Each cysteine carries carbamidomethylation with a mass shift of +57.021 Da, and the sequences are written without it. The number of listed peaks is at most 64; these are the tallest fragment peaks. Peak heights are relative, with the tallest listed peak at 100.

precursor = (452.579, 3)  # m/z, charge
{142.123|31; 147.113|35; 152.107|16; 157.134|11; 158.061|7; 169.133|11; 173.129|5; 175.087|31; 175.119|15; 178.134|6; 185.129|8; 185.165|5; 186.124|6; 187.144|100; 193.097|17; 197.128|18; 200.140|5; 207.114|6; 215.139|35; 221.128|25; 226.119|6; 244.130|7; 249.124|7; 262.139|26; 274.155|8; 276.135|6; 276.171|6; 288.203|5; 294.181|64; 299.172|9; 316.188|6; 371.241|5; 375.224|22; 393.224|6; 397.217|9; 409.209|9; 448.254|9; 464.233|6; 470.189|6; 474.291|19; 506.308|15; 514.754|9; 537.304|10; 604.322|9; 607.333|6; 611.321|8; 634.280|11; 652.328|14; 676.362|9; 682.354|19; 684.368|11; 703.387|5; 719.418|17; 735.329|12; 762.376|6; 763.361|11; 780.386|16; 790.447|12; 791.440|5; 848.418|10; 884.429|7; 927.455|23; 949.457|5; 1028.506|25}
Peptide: LTLTFQDKDFK, almost certain, 99%
Molecular formula: C63H98N14O19
Matched intensity: 48%
Cleavages seen: 9 of 10
Protein: Galectin-2 (Lgals2, Q9Z144)
Fragment matches: {"a2+": 187.144, "y2+": 294.181, "b2+": 215.139, "y1+": 147.113, "y8+": 1028.506, "internal TF-CO": 221.128, "y7+": 927.455, "b2-H2O+": 197.128, "y6+": 780.386, "y5+": 652.328, "y6-NH3+": 763.361, "y4+": 537.304, "y8++": 514.754, "y3+": 409.209, "internal DK": 244.130, "internal TF": 249.124, "y2-H2O+": 276.171, "y7++": 464.233, "internal FQ": 276.135, "y6-H2O+": 762.376, "internal TLT": 316.188}
Looks chimeric with: LANVLFAR, charge 2, m/z 452.27; its peaks: y1+ 175.119, b2+ 185.129, b3+ 299.172, y3+ 393.224, y4+ 506.308, y6+ 719.418

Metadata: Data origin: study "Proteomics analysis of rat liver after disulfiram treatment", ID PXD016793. Source species: Rattus norvegicus. The study asks how long-term dietary disulfiram changes the liver proteome in relation to its anti-obesity effects. Male Sprague-Dawley rats were fed standard diet alone or supplemented with a low or high dose of disulfiram for 12 weeks (8 per group). Livers were analysed by label-free proteomics. The sample was digested using trypsin. These are HCD spectra acquired on Q Exactive.